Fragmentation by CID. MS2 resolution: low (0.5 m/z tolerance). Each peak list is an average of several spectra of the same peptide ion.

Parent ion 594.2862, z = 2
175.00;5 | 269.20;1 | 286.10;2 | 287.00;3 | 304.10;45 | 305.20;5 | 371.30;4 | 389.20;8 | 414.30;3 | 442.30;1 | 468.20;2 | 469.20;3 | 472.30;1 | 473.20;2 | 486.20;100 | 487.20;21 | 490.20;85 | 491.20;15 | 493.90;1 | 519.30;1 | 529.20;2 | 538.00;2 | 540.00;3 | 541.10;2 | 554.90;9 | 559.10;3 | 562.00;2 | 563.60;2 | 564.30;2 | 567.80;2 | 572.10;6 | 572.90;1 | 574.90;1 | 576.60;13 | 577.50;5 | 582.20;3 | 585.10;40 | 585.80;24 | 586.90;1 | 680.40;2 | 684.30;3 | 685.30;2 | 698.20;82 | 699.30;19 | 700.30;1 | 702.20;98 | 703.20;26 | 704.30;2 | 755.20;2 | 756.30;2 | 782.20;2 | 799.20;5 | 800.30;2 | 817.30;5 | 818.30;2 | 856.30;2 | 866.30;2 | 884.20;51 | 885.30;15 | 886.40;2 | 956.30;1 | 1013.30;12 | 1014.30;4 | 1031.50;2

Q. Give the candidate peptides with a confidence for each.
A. LTRDPDGEER
Conf.: confident, 99%

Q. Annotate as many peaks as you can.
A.
175.00  y1
286.10  y2-18
287.00  y2-17
304.10  y2
371.30  b3
469.20  b4-17
486.20  b4
487.20  b4 isotope
490.20  y4
491.20  y4 isotope
585.10  prec-18(2+)
684.30  y6-18
698.20  b6
699.30  b6 isotope
702.20  y6
703.20  y6 isotope
755.20  b7
799.20  y7-18
817.30  y7
818.30  y7 isotope
884.20  b8
885.30  b8 isotope
1013.30  b9
1014.30  b9 isotope